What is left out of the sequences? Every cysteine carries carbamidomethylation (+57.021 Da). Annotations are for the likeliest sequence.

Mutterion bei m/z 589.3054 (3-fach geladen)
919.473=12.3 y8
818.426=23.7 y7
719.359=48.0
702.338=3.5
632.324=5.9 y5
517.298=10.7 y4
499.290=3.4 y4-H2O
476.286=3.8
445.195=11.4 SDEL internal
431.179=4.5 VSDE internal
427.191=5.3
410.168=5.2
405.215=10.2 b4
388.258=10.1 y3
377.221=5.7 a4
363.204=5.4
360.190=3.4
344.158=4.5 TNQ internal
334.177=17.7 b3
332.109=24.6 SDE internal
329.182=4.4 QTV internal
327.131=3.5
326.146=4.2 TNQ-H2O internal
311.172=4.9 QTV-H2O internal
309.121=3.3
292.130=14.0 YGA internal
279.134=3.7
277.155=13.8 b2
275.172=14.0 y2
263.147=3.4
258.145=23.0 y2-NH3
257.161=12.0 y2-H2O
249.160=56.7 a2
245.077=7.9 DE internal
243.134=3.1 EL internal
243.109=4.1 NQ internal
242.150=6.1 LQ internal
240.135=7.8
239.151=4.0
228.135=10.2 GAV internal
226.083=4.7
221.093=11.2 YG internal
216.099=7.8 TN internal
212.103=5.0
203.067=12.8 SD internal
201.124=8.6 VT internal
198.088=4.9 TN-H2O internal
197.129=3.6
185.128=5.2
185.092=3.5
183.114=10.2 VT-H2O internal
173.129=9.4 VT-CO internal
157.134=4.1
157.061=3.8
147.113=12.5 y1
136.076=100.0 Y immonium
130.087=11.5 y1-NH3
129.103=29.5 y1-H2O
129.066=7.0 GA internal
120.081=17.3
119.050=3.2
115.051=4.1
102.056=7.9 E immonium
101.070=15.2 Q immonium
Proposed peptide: LYGAVTNQTVSDELQK 99%
Modified residues: none
Bonds covered: 10 of 15
Protein: Large ribosomal subunit protein bL9 (rplI, A0AA87NP64)
Residues: 89-104
Order taken from the database: L1-Y2, V5-Q8, V10-S11

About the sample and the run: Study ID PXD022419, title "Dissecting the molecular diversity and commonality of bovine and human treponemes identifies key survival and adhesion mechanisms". Conditions of this sample: material: cell pellet. Proteins were cut into peptides with trypsin. Analysis was carried out on Q Exactive.